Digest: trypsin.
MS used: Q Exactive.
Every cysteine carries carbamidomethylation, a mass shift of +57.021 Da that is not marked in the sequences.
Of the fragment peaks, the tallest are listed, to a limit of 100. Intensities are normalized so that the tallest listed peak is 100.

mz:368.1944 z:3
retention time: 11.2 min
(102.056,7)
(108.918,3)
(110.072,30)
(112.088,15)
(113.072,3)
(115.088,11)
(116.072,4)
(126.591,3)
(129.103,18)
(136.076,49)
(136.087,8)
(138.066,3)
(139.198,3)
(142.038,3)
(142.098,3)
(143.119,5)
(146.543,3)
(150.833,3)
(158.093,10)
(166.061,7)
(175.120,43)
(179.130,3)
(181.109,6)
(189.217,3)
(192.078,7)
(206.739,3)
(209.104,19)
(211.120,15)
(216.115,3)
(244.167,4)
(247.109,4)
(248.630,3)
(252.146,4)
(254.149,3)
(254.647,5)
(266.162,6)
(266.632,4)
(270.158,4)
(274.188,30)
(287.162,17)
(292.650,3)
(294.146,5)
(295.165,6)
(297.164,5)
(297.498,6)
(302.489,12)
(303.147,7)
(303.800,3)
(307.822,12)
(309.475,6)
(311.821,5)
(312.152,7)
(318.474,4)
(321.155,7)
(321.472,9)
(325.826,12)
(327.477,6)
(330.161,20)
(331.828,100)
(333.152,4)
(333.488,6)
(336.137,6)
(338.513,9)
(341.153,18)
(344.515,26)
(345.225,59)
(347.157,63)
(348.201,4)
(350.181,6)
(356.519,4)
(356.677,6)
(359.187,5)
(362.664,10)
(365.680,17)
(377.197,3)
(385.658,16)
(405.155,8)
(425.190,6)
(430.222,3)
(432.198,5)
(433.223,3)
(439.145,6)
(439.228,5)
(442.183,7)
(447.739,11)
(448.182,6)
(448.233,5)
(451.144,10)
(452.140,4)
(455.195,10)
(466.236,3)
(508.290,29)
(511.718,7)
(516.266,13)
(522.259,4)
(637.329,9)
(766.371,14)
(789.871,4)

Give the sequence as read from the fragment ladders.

The precursor ion (m/z 368.1944, charge 3+) has a neutral mass of 1101.561 Da.

With water plus a proton (19.018) as the starting point, the y ladder from the C-terminus reads:
y1 175.120: +156.102 = R
y2 274.188: +99.068 = V
y3 345.225: +71.037 = A
y4 508.290: +163.065 = Y
y5 637.329: +129.039 = E
y6 766.371: +129.042 = E
Interval from the last y ion to the full peptide (MH+): 336.20 = an unresolved gap

b ladder (N-terminus first), start = proton (1.007):
b2 209.104: +208.097 = a gap (could be A + H, in either order)
b4 466.236: +257.132 = a gap (could be A + W, or E + K, or R + T, in either order)

The complement of y 766.371 lies 128.10 from b 209.104: K

The steps fix {208.097}KEEYAVR, where a mass stands for residues that they leave open.

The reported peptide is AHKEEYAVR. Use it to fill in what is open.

AH weighs 208.096, for the gap of 208.097.
Whole peptide: calculated 1101.557 Da, measured 1101.561.

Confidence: 0.99
Fragment assignments:
102.056,imm(E)
110.072,imm(H)
112.088,imm(R-NH3)
136.076,imm(Y)
158.093,y1-NH3
175.120,y1
181.109,a2
209.104,b2
254.647,y4++
274.188,y2
344.515,y8+++
345.225,y3
439.228,y7-NH3++
447.739,y7++
448.233,b4-H2O
466.236,b4
508.290,y4
516.266,y8++
637.329,y5
766.371,y6